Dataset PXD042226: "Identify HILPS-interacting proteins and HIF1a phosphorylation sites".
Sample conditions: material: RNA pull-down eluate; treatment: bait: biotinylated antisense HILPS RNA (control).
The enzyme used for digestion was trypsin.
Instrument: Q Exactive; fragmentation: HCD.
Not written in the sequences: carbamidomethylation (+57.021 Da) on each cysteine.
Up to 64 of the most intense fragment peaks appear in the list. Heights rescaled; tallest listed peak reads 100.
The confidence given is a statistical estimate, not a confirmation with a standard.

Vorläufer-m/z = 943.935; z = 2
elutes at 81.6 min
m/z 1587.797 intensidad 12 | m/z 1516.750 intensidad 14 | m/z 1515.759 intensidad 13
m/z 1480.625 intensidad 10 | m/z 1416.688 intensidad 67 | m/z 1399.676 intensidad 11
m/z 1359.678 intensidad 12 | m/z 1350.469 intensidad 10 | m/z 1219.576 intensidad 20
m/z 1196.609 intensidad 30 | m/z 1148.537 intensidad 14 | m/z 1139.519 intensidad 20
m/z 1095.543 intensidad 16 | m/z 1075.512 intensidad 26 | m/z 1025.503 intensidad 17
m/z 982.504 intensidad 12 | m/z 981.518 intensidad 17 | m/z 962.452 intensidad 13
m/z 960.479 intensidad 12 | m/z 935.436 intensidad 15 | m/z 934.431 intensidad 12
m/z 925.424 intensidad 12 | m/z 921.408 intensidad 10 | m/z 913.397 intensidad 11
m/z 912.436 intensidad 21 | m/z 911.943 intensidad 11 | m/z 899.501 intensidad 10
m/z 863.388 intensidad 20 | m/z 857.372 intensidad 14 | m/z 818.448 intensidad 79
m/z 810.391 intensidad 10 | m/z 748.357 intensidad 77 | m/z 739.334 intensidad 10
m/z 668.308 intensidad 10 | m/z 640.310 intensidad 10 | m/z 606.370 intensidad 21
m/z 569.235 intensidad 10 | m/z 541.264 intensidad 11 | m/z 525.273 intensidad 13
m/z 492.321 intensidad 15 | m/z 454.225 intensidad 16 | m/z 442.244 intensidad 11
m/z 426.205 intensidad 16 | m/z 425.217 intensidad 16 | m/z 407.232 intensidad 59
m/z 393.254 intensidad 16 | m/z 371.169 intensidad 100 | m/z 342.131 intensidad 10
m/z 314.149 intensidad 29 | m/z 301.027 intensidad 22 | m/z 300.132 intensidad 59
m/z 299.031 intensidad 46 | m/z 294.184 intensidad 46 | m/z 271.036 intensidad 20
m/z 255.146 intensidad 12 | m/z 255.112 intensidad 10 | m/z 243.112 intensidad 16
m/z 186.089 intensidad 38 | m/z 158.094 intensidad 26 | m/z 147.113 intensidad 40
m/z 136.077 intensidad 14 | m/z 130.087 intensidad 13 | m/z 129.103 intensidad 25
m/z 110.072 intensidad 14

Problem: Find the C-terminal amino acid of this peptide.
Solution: It is lysine (K).

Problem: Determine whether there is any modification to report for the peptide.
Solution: Yes, the following: oxidation on M2.

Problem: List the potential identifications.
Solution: HM[+15.9949]FHVAWVDPEDPYK
Probability: 99%
Also possible: nothing close

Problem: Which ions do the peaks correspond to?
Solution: y1 = 147.113, y3 = 407.232, y6 = 748.357, y7 = 863.388, y8 = 962.452, y9 = 1148.537, y10 = 1219.576, b4 = 569.235, b5 = 668.308, b6 = 739.334, b7 = 925.424, b9 = 1139.519, b12 = 1480.625, y1-H2O = 129.103, y1-NH3 = 130.087, a5 = 640.310, parent-CH4SO²⁺ = 911.943, parent-NH3²⁺ = 935.436, internal DPE = 342.131, imm. H = 110.072, imm. Y = 136.077

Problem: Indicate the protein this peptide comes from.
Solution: Acetyl-CoA carboxylase 1 (ACACA, Q13085), residues 1732 to 1746.